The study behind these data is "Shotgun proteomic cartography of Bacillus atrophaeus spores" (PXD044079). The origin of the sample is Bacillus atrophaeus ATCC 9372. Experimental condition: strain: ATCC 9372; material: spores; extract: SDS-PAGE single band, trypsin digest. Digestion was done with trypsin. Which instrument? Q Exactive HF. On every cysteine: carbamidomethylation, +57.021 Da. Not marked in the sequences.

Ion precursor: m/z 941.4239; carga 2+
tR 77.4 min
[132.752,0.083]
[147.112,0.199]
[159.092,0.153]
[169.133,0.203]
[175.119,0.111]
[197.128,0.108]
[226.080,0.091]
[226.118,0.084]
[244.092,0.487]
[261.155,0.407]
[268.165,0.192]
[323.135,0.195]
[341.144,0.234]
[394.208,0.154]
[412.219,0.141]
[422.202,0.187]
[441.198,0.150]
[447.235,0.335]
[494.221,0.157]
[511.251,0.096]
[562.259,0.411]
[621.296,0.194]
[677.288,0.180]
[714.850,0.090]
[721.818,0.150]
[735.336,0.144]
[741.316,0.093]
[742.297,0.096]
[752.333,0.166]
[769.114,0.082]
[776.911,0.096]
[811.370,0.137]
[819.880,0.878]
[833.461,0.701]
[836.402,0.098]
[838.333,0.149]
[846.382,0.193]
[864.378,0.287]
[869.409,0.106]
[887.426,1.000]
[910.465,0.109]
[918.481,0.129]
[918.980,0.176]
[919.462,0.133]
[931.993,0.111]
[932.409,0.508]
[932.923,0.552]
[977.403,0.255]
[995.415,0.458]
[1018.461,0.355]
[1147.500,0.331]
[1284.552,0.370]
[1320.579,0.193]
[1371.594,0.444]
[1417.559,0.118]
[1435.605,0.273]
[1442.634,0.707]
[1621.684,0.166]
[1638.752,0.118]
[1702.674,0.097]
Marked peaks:
ion	m/z
y1	147.11
W immonium	159.09
internal PV-CO	169.13
internal PV	197.13
b2-H2O	226.08
b2	244.09
y2	261.16
internal PVA	268.17
b3-H2O	323.14
b3	341.14
b4-H2O	422.20
internal PLDD	441.20
y3	447.24
b5-NH3	494.22
b5	511.25
y4	562.26
internal PVASHE	621.30
y5	677.29
y12 2+	721.82
b7	735.34
internal PLDDWN	741.32
y14-NH3 2+	811.37
y14 2+	819.88
b8	864.38
y7-H2O	869.41
y7	887.43
precursor-H2O 2+	932.41
b9-H2O	977.40
b9	995.42
y8	1018.46
y9	1147.50
y10	1284.55
b12	1320.58
y11	1371.59
b13	1435.61
y12	1442.63
b14	1621.68
y14	1638.75
Candidate: ENPVASHEMPLDDWNK, probability 0.99
Calculated monoisotopic mass: 1880.8363 Da | Share of listed intensity explained: 75% | Source protein: Glucose-1-dehydrogenase (BATR1942_20675, A0ABM5M4J9) | Location: 96-111 | Species: Bacillus atrophaeus | Precursor neutral mass: 1880.833 Da | Stretches of unproven order: E1-N2, P10-L11